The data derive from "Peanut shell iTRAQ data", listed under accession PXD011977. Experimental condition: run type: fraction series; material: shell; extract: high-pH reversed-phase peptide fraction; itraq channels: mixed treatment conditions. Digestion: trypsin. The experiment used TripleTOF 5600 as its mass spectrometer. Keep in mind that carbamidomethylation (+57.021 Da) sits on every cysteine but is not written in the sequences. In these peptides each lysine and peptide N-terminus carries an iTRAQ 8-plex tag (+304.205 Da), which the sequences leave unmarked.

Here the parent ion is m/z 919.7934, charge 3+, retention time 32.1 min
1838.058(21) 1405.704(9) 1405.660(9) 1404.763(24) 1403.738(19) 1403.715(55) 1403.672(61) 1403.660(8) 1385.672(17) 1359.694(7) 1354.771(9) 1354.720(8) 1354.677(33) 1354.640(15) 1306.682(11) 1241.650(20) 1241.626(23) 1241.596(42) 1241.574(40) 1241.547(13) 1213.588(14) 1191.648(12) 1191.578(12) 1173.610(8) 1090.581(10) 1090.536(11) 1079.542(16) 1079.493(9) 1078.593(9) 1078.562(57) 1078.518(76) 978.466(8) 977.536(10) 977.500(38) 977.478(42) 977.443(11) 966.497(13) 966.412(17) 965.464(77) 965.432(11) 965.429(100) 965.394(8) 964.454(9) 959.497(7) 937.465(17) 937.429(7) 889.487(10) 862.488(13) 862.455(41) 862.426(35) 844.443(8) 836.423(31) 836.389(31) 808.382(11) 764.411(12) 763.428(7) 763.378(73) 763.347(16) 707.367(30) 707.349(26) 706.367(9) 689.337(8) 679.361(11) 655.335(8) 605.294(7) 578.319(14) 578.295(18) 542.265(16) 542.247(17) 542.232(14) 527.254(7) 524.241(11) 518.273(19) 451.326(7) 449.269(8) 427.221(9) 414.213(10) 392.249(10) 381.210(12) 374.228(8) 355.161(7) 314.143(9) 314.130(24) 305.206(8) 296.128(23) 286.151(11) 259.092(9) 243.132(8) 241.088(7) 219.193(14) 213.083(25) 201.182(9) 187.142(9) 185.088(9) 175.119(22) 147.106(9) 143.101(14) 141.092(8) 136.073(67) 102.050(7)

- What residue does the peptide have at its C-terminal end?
  R, that is, arginine.

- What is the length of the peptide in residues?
  It contains 22 residues.

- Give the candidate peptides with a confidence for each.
  SGEEEELYLPDTIDVGTSSQQR
Estimated probability: 99%

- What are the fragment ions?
  136.073: imm Y, 175.119: y1, 286.151: y2-NH3, 392.249: b1, 414.213: y3-NH3, 427.221: LPDT internal, 449.269: b2, 518.273: y4, 542.247: PDTID internal, 578.319: b3, 605.294: y5, 689.337: b4-H2O, 707.349: b4, 763.378: y7, 836.389: b5, 844.443: y8-H2O, 862.426: y8, 965.432: b6, 977.478: y9, 1078.518: b7, 1090.536: y10, 1191.578: y11, 1213.588: a8, 1241.574: b8, 1354.677: b9, 1385.672: y13-H2O, 1403.672: y13

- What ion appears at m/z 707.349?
  The signal at m/z 707.349 is annotated b4: the first 4 residues (SGEE), charge 1+.

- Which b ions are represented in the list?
  b1, b2, b3, b4, b5, b6, b7, b8 and b9.

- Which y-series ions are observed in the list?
  y1, y4, y5, y7, y8, y9, y10, y11 and y13.